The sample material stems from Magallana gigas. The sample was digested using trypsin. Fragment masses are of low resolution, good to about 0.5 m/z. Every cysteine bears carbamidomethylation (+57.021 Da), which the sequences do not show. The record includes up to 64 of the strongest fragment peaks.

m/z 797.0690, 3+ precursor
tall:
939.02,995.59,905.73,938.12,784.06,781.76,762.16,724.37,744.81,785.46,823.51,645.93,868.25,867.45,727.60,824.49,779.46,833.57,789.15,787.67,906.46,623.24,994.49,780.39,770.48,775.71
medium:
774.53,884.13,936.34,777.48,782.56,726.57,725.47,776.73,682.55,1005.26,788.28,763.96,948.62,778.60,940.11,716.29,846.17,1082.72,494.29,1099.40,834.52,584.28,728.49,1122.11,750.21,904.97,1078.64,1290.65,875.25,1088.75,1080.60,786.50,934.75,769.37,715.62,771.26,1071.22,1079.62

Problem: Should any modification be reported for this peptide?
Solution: Yes. Modification(s): oxidation on M18.

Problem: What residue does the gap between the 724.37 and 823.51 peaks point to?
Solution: The gap amounts to 99.14; the matching residue is valine (V) at residue mass 99.07.

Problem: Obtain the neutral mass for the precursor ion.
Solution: Take the m/z, subtract 1.00728, multiply what remains by 3, and you get 2388.185 Da.

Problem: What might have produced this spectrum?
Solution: LYAVCTDKEPIYIVTELM[Oxidation]SK
Confidence: secure

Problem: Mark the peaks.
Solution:
784.06,y13(2+) or b13(2+)
724.37,y6
823.51,y7
645.93,b11(2+)
727.60,b12(2+)
833.57,b14(2+)
623.24,y5
884.13,b15(2+)
725.47,y6 isotope
1005.26,b17(2+)
948.62,b16(2+)
494.29,y4
1122.11,b19(2+)
1078.64,b18(2+)
1290.65,b11
1080.60,b9

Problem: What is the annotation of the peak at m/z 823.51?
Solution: m/z 823.51 is identified as y7, representing the last 7 residues (VTELMSK), charge 1+.

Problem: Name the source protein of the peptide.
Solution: Tyrosine-protein kinase (A0A8W8LFJ1), residues 322 to 341; it is shared, with other genes numbering 3.

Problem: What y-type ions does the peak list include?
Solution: y4, y5, y6 and y7.